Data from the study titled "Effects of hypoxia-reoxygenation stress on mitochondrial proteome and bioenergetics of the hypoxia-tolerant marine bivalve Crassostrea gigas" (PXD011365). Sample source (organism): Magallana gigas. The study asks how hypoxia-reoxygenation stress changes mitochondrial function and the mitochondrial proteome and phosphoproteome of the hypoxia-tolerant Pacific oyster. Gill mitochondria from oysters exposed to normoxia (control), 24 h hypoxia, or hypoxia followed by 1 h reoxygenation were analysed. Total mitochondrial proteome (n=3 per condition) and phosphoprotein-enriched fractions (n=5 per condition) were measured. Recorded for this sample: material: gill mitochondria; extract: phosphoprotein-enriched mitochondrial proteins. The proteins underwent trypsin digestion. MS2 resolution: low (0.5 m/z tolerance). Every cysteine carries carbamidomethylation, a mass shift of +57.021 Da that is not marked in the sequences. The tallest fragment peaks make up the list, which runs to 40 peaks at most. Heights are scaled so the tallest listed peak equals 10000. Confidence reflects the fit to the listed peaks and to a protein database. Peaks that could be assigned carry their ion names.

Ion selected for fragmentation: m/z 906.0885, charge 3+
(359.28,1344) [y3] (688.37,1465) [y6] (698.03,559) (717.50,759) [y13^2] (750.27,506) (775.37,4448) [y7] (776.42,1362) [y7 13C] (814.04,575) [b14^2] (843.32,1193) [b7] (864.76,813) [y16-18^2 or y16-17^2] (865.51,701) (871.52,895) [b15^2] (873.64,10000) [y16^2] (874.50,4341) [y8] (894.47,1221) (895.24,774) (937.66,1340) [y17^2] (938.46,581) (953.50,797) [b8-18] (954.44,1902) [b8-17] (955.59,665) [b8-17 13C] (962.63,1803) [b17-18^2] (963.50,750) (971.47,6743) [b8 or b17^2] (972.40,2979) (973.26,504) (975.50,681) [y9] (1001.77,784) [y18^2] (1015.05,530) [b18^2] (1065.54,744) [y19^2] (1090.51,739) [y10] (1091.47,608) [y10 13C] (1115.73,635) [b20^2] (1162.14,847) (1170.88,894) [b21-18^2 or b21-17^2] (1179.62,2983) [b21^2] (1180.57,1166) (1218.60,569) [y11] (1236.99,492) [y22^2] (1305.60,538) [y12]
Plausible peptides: {"DKSQQQQQPSQQSQDTVSSNQPSR": "very high, 99%"}
Precursor mass error: -0.3 ppm
Bonds covered: 15 of 23
Order not shown by the fragments: D1-K2, S3-Q5, P9-Q11, S19-N20, P22-R24